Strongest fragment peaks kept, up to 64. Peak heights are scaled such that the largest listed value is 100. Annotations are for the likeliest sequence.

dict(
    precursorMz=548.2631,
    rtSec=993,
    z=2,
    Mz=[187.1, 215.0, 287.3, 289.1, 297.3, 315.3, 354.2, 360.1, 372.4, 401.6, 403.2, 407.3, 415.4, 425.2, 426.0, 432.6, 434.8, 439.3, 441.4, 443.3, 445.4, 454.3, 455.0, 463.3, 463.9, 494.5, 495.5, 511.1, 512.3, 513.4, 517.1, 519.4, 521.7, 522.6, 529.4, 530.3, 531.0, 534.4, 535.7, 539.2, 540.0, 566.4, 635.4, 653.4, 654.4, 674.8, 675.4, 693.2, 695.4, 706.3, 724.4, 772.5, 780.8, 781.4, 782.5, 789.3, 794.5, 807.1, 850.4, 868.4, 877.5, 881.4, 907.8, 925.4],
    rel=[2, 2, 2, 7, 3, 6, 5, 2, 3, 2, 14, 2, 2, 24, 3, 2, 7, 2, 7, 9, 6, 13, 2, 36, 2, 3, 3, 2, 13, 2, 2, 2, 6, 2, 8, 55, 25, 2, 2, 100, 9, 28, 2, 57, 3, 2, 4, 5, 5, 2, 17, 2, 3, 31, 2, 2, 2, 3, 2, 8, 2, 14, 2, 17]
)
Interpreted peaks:
m/z 289.1: y3+ +GGR
m/z 403.2: y4+ +N
m/z 566.4: y5+ +Y
m/z 653.4: y6+ +S
m/z 724.4: y7+ +A
m/z 781.4: y8+ +G
m/z 868.4: y9+ +S
m/z 434.8: y9++
m/z 925.4: y10+ +G
m/z 463.3: y10++
m/z 315.3: b4+
m/z 372.4: b5+ +G
m/z 443.3: b6+ +A
m/z 530.3: b7+ +S
m/z 693.2: b8+ +Y
m/z 454.3: y10-H2O++
m/z 297.3: b4-H2O+
m/z 354.2: b5-H2O+
m/z 425.2: b6-H2O+
m/z 512.3: b7-H2O+
m/z 675.4: b8-H2O+
m/z 539.2: prec-H2O++
m/z 513.4: b7-H2O+ M+1
m/z 654.4: y6+ M+1
m/z 782.5: y8+ M+1
Best candidate: GLGSGASYNGGR
Reliability: 99%
Also possible: n/a
Mods: none | Precursor error: +1.1 ppm | Share of listed intensity explained: 76% | Backbone bonds with an ion: 8 of 11 | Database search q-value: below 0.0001

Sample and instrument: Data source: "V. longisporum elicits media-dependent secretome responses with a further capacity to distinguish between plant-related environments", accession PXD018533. Organism(s): Verticillium longisporum. The study compares the secreted proteins (exoproteome) of the vascular plant pathogen Verticillium longisporum grown in different media, including non-plant media, pectin-rich simulated xylem medium and xylem sap extracted from Brassica napus. Pre-grown mycelium was shifted into each medium for four days, and supernatant proteins were analysed by gel-based label-free LC-MS/MS. Sample details: strain: Vl43; material: culture supernatant (exoproteome); medium: simulated xylem medium; time: 4 days in test medium after 4 days pre-culture. The proteins underwent trypsin digestion. Data were collected with CID fragmentation on LTQ Orbitrap Velos. The fragment scans are low resolution (about ±0.5 m/z).